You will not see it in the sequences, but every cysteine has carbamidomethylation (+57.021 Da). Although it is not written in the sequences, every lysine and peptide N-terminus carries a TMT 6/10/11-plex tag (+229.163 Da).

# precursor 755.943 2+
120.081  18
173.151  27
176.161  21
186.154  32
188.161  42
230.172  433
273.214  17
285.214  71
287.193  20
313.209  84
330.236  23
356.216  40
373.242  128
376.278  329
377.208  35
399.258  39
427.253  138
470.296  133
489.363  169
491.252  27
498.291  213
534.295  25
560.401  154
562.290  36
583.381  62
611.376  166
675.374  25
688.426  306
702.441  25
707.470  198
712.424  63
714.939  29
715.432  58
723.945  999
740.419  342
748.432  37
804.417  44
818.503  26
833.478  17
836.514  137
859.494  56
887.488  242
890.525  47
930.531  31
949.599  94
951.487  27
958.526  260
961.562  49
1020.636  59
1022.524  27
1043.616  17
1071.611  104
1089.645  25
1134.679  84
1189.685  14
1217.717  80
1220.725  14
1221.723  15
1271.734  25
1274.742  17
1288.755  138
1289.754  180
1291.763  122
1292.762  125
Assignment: M[+15.9949]NALEFAIK (99%)
Mods: oxidation on M1 | Elemental formula: C63[13C]8H117N13[15N]2O18S | Monoisotopic mass: 1509.8631 Da | Explained intensity: 66% | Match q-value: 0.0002 | Protein match: Rubrerythrin (Dhaf_2304, B8FTA1) | Species: Desulfitobacterium hafniense | Measured neutral mass: 1509.871 Da
What each peak is: y1 at 376.278, y2 at 489.363, y3 at 560.401, y4 at 707.470, y5 at 836.514, y6 at 949.599, y7 at 1020.636, y8 at 1134.679, b1 at 377.208, b2 at 491.252, b3 at 562.290, b4 at 675.374, b5 at 804.417, b6 at 951.487, b7 at 1022.524, y5-H2O at 818.503, b2-CH4SO at 427.253, b3-CH4SO at 498.291, b4-CH4SO at 611.376, b5-CH4SO at 740.419, b6-CH4SO at 887.488, b7-CH4SO at 958.526, b8-CH4SO at 1071.611, a3 at 534.295, precursor-CH4SO 2+ at 723.945, F immonium at 120.081, whole tag at 230.172

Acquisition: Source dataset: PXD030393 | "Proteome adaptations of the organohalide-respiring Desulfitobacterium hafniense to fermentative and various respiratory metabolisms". Sample origin: Desulfitobacterium hafniense DCB-2. Sample details: strain: DCB-2; material: cells; extract: OFF-Gel peptide fraction; fraction: 07. The enzyme used for digestion was trypsin. MS instrument: Orbitrap Fusion Lumos | fragmentation: HCD.